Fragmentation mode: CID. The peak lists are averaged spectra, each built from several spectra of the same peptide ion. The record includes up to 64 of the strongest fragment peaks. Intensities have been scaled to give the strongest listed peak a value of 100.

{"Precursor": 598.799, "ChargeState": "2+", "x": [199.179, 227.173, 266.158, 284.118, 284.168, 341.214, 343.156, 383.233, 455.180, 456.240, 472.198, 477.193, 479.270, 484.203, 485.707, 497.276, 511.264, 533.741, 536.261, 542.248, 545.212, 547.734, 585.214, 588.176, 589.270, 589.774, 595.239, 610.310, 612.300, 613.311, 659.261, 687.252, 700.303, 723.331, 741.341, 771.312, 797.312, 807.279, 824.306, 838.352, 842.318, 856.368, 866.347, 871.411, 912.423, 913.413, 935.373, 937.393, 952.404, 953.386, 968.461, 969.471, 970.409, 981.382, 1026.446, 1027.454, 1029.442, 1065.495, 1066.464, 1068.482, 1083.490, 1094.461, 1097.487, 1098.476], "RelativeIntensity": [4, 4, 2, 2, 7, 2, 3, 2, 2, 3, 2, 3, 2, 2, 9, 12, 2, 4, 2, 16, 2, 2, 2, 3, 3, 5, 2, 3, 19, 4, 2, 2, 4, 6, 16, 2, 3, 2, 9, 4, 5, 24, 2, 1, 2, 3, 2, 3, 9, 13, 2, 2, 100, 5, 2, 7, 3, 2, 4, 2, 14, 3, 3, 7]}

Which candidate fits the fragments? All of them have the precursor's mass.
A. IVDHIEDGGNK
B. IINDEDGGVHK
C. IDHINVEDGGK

IINDEDGGVHK, choice B. Looking at matched b and y ions, we get 2 for A, 15 for B and 4 for C.

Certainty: 99%
Matched peaks:
- a2, 199.179
- b2, 227.173
- y2-H2O, 266.158
- y2, 284.168
- b3, 341.214
- int(IND), 343.156
- y3, 383.233
- b4, 456.240
- int(INDE), 472.198
- y9-NH3^2, 477.193
- y9^2, 485.707
- y5, 497.276
- y10-NH3^2, 533.741
- y10^2, 542.248
- y6, 612.300
- y6 iso1, 613.311
- b6, 700.303
- y7-H2O, 723.331
- y7, 741.341
- b8-NH3, 797.312
- y8-H2O, 838.352
- y8, 856.368
- b9, 913.413
- y9-H2O, 952.404
- y9-NH3, 953.386
- y9, 970.409
- y10-NH3, 1066.464
- y10, 1083.490